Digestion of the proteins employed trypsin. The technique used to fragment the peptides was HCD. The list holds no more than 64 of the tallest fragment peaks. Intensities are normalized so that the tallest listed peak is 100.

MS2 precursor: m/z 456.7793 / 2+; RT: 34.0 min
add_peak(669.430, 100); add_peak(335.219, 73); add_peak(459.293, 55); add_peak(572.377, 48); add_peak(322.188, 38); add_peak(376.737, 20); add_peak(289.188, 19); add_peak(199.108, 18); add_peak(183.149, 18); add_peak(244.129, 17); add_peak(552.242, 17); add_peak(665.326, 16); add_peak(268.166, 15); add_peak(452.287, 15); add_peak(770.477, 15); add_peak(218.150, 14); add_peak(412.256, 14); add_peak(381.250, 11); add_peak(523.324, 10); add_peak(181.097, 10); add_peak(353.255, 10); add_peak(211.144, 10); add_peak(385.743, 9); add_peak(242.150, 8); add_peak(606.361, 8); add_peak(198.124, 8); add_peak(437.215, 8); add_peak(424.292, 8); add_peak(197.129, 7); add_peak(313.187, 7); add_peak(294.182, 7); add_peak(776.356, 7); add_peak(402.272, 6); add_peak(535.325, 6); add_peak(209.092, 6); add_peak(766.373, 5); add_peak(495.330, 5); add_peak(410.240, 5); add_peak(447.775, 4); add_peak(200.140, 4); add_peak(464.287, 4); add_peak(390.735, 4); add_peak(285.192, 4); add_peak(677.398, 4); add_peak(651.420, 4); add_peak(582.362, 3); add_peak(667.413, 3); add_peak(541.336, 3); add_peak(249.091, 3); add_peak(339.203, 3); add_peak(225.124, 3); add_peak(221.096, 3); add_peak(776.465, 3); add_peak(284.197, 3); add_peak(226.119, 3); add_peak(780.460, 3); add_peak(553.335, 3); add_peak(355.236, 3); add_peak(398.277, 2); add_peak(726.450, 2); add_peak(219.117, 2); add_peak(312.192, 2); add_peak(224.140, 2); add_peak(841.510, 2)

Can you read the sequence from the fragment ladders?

A neutral mass of 911.544 Da follows from the precursor at m/z 456.7793 with charge 2+.

In the y series, reading runs from the C-terminus and begins at water plus a proton (19.018):
y2 218.150: +199.132 = a gap that could be A + K
y3 289.188: +71.038 = A
y4 402.272: +113.084 = L/I
y5 459.293: +57.021 = G
y6 572.377: +113.084 = L/I
y7 669.430: +97.053 = P
y8 770.477: +101.047 = T
y9 841.510: +71.033 = A
How far from the last y ion to MH+? 71.04 = A

Result: AATPLGLA(199.132 Da), incomplete where a mass is shown. L is written for L/I.

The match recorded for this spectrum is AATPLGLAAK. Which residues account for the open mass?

AK accounts for the 199.132 gap (calc. 199.132).
Whole peptide: calculated 911.544 Da, measured 911.544.

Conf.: very strong
Identified fragments: 218.150 (y_2) | 289.188 (y_3) | 402.272 (y_4) | 459.293 (y_5) | 572.377 (y_6) | 669.430 (y_7) | 335.219 (y_7 2+) | 770.477 (y_8) | 385.743 (y_8 2+) | 841.510 (y_9) | 244.129 (b_3) | 200.140 (y_2-H2O) | 376.737 (y_8-H2O 2+) | 412.256 (y_9-H2O 2+) | 226.119 (b_3-H2O) | 606.361 (b_7-H2O) | 677.398 (b_8-H2O) | 447.775 (parent-H2O 2+) | 181.097 (internal-TP-H2O) | 183.149 (internal-PL-CO) | 199.108 (internal-TP) | 211.144 (internal-PL) | 242.150 (internal-GLA) | 268.166 (internal-PLG) | 284.197 (internal-LGL) | 294.182 (internal-TPL-H2O) | 312.192 (internal-TPL) | 313.187 (internal-GLAA) | 355.236 (internal-LGLA) | 381.250 (internal-PLGL) | 452.287 (internal-PLGLA) | 523.324 (internal-PLGLAA)